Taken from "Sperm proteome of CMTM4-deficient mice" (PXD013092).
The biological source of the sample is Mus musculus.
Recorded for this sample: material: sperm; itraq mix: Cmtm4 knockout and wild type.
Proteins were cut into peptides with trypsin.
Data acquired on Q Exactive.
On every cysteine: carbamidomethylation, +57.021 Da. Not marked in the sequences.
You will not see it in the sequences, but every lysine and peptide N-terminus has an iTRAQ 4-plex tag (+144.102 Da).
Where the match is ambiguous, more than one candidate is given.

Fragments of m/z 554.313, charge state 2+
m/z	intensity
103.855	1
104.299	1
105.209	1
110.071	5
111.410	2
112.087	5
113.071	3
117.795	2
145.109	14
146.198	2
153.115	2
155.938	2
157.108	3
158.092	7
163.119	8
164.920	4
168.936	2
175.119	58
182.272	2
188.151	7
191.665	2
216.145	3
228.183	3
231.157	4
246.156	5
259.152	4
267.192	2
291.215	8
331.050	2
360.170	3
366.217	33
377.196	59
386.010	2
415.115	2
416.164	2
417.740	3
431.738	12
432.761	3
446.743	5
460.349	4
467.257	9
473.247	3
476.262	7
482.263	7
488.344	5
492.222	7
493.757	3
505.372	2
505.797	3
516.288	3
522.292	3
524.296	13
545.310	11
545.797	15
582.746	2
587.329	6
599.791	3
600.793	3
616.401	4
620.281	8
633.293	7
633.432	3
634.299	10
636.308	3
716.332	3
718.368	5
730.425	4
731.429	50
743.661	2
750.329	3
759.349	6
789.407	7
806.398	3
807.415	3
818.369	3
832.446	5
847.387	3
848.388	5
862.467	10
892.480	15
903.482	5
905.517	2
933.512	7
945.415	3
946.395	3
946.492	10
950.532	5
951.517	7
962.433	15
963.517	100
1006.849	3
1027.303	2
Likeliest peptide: AKQDMAR, probability 99%
Modifications: only the fixed ones
Formula: C40[13C]6H82N14[15N]2O13S
Calculated mass: 1106.6110 Da
Share of listed intensity explained: 50%
Bond coverage: 6 of 6
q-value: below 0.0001
Order not fixed by the main ion series: none
Peak annotations: {"112.087": "imm(R-NH3)", "145.109": "cleaved tag", "157.108": "y1-H2O", "158.092": "y1-NH3", "175.119": "y1", "188.151": "a1", "216.145": "b1", "246.156": "y2", "360.170": "y3-NH3", "366.217": "b4++", "377.196": "y3", "431.738": "b5++", "446.743": "y6++", "460.349": "a2", "467.257": "b6++", "488.344": "b2", "492.222": "y4", "516.288": "int(KQD)", "545.310": "precursor-H2O++", "545.797": "precursor-NH3++", "616.401": "b3", "620.281": "y5", "731.429": "b4", "862.467": "b5", "892.480": "y6", "905.517": "a6", "933.512": "b6"}